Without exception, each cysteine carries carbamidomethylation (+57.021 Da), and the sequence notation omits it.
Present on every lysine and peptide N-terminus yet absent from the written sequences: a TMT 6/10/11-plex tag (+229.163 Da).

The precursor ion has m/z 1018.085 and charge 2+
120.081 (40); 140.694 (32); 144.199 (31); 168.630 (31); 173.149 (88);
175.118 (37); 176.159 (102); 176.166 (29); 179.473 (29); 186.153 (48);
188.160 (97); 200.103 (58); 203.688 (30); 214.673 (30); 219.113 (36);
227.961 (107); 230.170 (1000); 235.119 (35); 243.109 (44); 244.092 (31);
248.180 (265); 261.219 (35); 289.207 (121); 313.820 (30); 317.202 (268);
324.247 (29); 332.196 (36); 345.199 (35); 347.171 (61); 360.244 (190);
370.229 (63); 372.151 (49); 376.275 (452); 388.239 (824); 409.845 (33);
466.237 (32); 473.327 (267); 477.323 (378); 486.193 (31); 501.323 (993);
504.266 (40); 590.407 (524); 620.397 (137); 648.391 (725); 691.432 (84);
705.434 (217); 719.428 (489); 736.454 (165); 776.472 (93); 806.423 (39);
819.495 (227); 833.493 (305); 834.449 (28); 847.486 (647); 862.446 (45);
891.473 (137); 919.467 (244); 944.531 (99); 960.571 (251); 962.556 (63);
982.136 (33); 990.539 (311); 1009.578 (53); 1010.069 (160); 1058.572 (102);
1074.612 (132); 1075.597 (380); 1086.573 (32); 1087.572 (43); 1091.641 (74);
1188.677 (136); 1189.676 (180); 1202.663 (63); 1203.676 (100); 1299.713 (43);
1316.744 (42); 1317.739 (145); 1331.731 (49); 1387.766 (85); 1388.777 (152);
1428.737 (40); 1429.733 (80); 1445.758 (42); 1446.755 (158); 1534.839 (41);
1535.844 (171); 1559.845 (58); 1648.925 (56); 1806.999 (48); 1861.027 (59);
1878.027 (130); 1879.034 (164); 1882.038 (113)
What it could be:
  SALFAQINQGADITK, probability 99%
Formula: C85[13C]8H153N21[15N]2O27
Explained intensity: 71%
Cleavages seen: 14 of 14
From protein: Adenylyl cyclase-associated protein (capt, Q9VPX6)
Taxon: Drosophila melanogaster
Measured neutral mass: 2034.155 Da
Order not fixed by the main ion series: none
Peaks accounted for: 376.275 is y1, 477.323 is y2, 590.407 is y3, 705.434 is y4, 776.472 is y5, 833.493 is y6, 1075.597 is y8, 1188.677 is y9, 1316.744 is y10, 1387.766 is y11, 1534.839 is y12, 317.202 is b1, 388.239 is b2, 501.323 is b3, 648.391 is b4, 719.428 is b5, 847.486 is b6, 960.571 is b7, 1074.612 is b8, 1202.663 is b9, 1445.758 is b12, 944.531 is y7-NH3, 1058.572 is y8-NH3, 1299.713 is y10-NH3, 370.229 is b2-H2O, 1428.737 is b12-NH3, 289.207 is a1, 360.244 is a2, 473.327 is a3, 620.397 is a4, 691.432 is a5, 819.495 is a6, 1009.578 is precursor-NH3++, 200.103 is internal AQ, 219.113 is internal FA, 243.109 is internal NQ, 244.092 is internal GAD, 332.196 is internal ALF, 347.171 is internal FAQ, 372.151 is internal QGAD, 120.081 is imm F, 230.170 is tag ion, 1189.676 is y9 13C

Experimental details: The specimen is from Drosophila melanogaster. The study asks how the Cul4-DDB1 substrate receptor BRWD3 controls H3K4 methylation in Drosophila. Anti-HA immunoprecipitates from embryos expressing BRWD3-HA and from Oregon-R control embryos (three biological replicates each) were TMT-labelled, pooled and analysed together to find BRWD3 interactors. The digesting enzyme was trypsin. The instrument was Orbitrap Fusion, and the fragmentation method was HCD.